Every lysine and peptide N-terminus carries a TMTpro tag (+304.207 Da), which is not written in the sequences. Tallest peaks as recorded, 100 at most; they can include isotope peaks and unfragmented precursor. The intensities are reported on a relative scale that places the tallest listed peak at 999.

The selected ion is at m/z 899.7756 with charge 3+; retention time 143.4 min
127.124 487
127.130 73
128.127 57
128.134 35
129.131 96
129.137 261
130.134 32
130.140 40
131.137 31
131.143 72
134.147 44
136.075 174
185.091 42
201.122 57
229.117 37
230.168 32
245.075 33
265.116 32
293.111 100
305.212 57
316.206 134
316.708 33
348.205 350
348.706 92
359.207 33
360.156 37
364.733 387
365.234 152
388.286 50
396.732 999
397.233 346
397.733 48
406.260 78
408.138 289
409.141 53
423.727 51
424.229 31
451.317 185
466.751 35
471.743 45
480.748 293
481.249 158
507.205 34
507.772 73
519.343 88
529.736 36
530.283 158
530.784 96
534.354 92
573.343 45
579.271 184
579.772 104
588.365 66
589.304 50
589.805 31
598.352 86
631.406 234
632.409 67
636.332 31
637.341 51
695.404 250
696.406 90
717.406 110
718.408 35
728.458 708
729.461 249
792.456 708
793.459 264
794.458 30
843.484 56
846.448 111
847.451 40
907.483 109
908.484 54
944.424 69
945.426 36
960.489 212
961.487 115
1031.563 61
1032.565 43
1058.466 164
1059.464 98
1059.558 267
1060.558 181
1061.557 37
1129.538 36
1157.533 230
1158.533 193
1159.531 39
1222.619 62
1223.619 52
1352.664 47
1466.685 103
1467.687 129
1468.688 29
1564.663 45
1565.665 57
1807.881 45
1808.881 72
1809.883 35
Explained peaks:
ion	m/z
y4²⁺	396.73
y4-CH4SO	728.46
y4	792.46
reporter	127.12
y4-CH4SO²⁺	364.73
y3²⁺	348.21
y4²⁺+i	397.23
YED internal	408.14
b7-H3PO4	1059.56
y4+i	793.46
reporter	129.14
y3	695.40
y4-CH4SO+i	729.46
y3-CH4SO	631.41
b7	1157.53
b6-H3PO4	960.49
b7+i	1158.53
y1	451.32
b7-H3PO4+i	1060.56
immonium Y	136.08
b6	1058.47
y4-CH4SO²⁺+i	365.23
y3-CH4SO²⁺	316.21
b10-H3PO4+i	1467.69
b6-H3PO4+i	961.49
b5-H3PO4	846.45
b4-H3PO4	717.41
y5	907.48
b10-H3PO4	1466.69
YE internal	293.11
b6+i	1059.46
reporter	129.13
y3²⁺+i	348.71
y2-CH4SO	534.35
y3+i	696.41
b2	519.34
y2	598.35
b1	406.26
reporter	127.13
reporter	131.14
b13-H3PO4+i	1808.88
b5	944.42
y3-CH4SO+i	632.41
b3-H3PO4	588.37
b8-H3PO4	1222.62
DI-CO internal	201.12
b10+i	1565.67
cleaved tag	305.21
reporter	128.13
y5-CH4SO	843.48
y5+i	908.48
YED internal+i	409.14
b8-H3PO4+i	1223.62
y4²⁺+2i	397.73
b10	1564.66
b13-H3PO4	1807.88
reporter	134.15
b5-H3PO4+i	847.45
reporter	130.14
b7+2i	1159.53
DI internal	229.12
b7-H3PO4+2i	1061.56
b5+i	945.43
a7	1129.54
reporter	128.13
b4-H3PO4+i	718.41
b13-H3PO4+2i	1809.88
VYED internal	507.21
ED internal	245.08
y3-CH4SO²⁺+i	316.71
reporter	130.13
YE-CO internal	265.12
reporter	131.14
y4+2i	794.46
b10-H3PO4+2i	1468.69
Proposed peptides:
* TLS[Phospho]EENVYEDILDPPM[Oxidation]K [confident, 99%]
Modifications: phosphorylation on S3 and oxidation on M16; Elemental formula: C103[13C]14H188N21[15N]4O42PS; Intensity explained: 85%; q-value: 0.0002; Measured neutral mass: 2696.305 Da

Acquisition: TMT-labelled peptides enriched for phosphopeptides (pS/pT/pY), fractionated, analysed by LC-MS with a 180 min gradient. Sample details: fraction: 5. Proteolysis was carried out with trypsin. Fragmentation | HCD.